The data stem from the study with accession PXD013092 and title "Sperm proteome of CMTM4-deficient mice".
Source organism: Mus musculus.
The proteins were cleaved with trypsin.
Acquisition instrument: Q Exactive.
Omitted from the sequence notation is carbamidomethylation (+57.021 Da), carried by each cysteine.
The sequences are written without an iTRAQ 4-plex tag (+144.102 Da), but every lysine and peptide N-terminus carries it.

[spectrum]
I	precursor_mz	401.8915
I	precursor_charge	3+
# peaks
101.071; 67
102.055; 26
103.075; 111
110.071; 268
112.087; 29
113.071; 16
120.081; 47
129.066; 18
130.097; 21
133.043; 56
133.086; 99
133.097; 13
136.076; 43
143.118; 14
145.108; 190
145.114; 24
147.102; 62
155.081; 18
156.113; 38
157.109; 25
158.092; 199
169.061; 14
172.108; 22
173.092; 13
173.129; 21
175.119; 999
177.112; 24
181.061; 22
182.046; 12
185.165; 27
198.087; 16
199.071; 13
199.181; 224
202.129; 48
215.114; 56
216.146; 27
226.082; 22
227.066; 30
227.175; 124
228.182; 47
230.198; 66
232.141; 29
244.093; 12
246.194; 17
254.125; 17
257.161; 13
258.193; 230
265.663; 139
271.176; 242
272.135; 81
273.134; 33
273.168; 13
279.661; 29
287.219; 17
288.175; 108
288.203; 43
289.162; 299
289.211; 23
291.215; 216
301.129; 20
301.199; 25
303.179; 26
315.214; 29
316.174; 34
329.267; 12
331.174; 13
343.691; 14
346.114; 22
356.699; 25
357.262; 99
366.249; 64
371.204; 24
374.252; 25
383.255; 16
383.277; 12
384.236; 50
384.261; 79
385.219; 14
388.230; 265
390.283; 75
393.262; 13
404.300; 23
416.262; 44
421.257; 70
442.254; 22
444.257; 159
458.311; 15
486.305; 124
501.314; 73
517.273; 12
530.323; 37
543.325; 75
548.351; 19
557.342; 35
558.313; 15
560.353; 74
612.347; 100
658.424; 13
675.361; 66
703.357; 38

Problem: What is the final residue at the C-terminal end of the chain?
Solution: Arginine, R.

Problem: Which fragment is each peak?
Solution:
175.119,y1
232.141,y2
289.162,y3
388.230,y4
501.314,y5
331.174,y6 2+
258.193,b1
357.262,b2
486.305,b3
543.325,b4
703.357,b5
157.109,y1-H2O
158.092,y1-NH3
215.114,y2-NH3
272.135,y3-NH3
371.204,y4-NH3
230.198,a1
329.267,a2
458.311,a3
675.361,a5
102.055,Imm-E
112.087,Imm-R-NH3
133.043,Imm-C(cam)
145.108,cleaved tag

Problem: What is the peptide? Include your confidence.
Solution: LVEGCLVGGR (0.99)

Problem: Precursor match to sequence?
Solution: Calculated m/z: 401.8927; error: -3.0 ppm.

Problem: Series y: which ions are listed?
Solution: y1, y2, y3, y4, y5 and y6.

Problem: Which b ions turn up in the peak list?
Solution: b1, b2, b3, b4 and b5.